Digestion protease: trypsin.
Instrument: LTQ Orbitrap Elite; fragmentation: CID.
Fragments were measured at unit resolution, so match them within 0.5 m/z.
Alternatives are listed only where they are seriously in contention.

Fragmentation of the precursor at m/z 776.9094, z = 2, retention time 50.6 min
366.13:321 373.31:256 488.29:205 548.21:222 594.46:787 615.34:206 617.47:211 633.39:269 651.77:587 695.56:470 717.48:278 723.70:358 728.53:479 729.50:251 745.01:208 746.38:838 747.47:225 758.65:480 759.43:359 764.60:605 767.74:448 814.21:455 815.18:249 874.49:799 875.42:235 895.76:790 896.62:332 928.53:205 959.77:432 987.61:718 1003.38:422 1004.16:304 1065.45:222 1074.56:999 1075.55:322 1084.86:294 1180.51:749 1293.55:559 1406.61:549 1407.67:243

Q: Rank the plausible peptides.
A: YSDLSLKEEDLIK
How sure: 0.99

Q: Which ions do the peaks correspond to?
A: 366.13: b3, 373.31: y3, 488.29: y4, 548.21: b5-18, 594.46: y10(2+), 617.47: y5, 651.77: y11(2+), 695.56: y12(2+), 746.38: y6, 747.47: y6+i, 767.74: precursor-18(2+), 874.49: y7, 875.42: y7+i, 987.61: y8, 1065.45: b9, 1074.56: y9, 1075.55: y9+i, 1180.51: b10, 1293.55: b11, 1406.61: b12, 1407.67: b12+i

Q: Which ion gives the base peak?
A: m/z 1074.56 is due to y9, that is, the last 9 residues (SLKEEDLIK), charge 1+.

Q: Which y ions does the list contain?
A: y3, y4, y5, y6, y7, y8, y9, y10, y11 and y12.

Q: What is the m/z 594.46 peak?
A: The annotation at m/z 594.46 is y10(2+), which stands for the last 10 residues (LSLKEEDLIK), charge 2+.

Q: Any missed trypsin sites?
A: It contains 1, located after K7.